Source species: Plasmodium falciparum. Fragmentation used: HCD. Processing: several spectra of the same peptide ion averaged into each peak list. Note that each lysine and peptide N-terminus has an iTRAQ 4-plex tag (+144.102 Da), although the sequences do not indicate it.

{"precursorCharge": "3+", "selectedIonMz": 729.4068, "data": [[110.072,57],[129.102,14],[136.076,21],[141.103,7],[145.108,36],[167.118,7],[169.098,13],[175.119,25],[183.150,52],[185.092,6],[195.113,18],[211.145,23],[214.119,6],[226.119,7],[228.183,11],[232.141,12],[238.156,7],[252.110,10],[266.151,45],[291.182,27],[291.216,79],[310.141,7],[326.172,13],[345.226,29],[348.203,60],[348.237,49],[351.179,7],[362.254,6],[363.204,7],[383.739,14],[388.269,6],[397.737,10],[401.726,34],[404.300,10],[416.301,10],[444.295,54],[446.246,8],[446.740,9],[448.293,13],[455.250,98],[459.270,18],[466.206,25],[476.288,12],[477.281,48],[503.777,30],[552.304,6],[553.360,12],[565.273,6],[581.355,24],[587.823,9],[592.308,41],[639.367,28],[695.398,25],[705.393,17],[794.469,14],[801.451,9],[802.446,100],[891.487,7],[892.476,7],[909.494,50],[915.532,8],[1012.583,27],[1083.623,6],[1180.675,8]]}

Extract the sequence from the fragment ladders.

A precursor at m/z 729.4068 with charge 3+ means a neutral mass of 2185.199 Da.

y series read C-terminus first; origin at water plus a proton (19.018):
y1 291.216: +272.198 = K(+144.10)
y2 348.237: +57.021 = G
y3 477.281: +129.044 = E
y4 592.308: +115.027 = D
y5 705.393: +113.085 = L/I
y6 802.446: +97.053 = P
y7 915.532: +113.086 = L/I
y8 1012.583: +97.051 = P
y9 1083.623: +71.040 = A
y10 1180.675: +97.052 = P
Step from the final y ion to the whole peptide (MH+): 1005.53 = an unread stretch

From a start of one proton (1.007), the b ions read from the N-terminal end:
b1 232.141: +231.134 = S with the terminal +144.10
b2 345.226: +113.085 = L/I
b3 444.295: +99.069 = V
b4 581.355: +137.060 = H
b5 695.398: +114.043 = N
b6 794.469: +99.071 = V
b7 909.494: +115.025 = D

The complement of y 1180.675 lies 97.04 from b 909.494: P

Spectrum assigned to SIVHNVDPPAPLPLDEGK (calc. 2185.199 Da). Caveat: nothing in these steps tells L from I.

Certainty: confident
Marked peaks: 291.22 [y1], 348.24 [y2], 477.28 [y3], 592.31 [y4], 705.39 [y5], 802.45 [y6], 401.73 [y6++], 915.53 [y7], 1012.58 [y8], 1083.62 [y9], 1180.68 [y10], 639.37 [y11++], 232.14 [b1], 345.23 [b2], 444.30 [b3], 581.36 [b4], 291.18 [b4++], 695.40 [b5], 348.20 [b5++], 794.47 [b6], 397.74 [b6++], 909.49 [b7], 455.25 [b7++], 503.78 [b8++], 552.30 [b9++], 587.82 [b10++], 459.27 [y3-H2O], 891.49 [b7-H2O], 892.48 [b7-NH3], 446.25 [b7-H2O++], 446.74 [b7-NH3++], 416.30 [a3], 553.36 [a4], 141.10 [int(PA-CO)], 167.12 [int(PP-CO)], 169.10 [int(PA)], 183.15 [int(PL-CO)], 195.11 [int(PP)], 211.15 [int(PL)], 214.12 [int(NV)], 252.11 [int(HN)], 266.15 [int(PPA)], 310.14 [int(DPP)], 326.17 [int(PLD)], 351.18 [int(VHN)], 363.20 [int(PPAP)], 466.21 [int(HNVD)], 476.29 [int(PPAPL)], 110.07 [immonium H], 145.11 [tag ion]